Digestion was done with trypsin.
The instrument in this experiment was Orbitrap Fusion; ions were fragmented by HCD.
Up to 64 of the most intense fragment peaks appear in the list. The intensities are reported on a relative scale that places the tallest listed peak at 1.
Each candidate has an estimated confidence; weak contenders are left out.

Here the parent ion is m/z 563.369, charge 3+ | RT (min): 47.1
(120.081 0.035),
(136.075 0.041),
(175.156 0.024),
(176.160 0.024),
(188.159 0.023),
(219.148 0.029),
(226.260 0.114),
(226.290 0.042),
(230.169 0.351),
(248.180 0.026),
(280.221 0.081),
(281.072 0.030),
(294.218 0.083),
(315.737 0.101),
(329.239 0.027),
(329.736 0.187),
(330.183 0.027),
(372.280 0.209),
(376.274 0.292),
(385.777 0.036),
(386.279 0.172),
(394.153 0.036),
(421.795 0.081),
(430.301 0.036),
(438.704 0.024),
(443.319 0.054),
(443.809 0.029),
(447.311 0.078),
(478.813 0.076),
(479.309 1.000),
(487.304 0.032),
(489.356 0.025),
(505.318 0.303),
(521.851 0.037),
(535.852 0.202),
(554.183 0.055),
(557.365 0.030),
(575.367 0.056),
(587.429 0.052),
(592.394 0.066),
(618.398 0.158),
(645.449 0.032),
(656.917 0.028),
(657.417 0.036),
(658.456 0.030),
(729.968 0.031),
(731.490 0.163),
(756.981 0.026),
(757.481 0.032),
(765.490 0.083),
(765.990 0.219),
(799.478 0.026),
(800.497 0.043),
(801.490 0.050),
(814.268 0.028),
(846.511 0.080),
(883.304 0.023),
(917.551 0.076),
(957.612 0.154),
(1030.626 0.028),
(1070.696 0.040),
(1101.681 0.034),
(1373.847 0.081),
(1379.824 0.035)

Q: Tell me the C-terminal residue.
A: Residue: lysine (K).

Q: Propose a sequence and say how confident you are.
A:
#1 (+229.16)-K(+229.16)ALADLIEK(+229.16) (99%)

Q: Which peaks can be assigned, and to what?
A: y1 = 376.274, y2 = 505.318, y3 = 618.398, y4 = 731.490, y5 = 846.511, y6 = 917.551, y7 = 1030.626, y8 = 1101.681, b1 = 587.429, b1 2+ = 294.218, b2 = 658.456, b2 2+ = 329.736, b3 2+ = 386.279, b4 2+ = 421.795, b5 = 957.612, b5 2+ = 479.309, b6 = 1070.696, b6 2+ = 535.852, b7 2+ = 592.394, b8 2+ = 656.917, y2-H2O = 487.304, parent-H2O 3+ = 557.365, intact tag = 230.169, b8 2+ M+1 = 657.417

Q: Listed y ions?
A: y1, y2, y3, y4, y5, y6, y7 and y8.

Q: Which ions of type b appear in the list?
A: b1, b2, b3, b4, b5, b6, b7 and b8.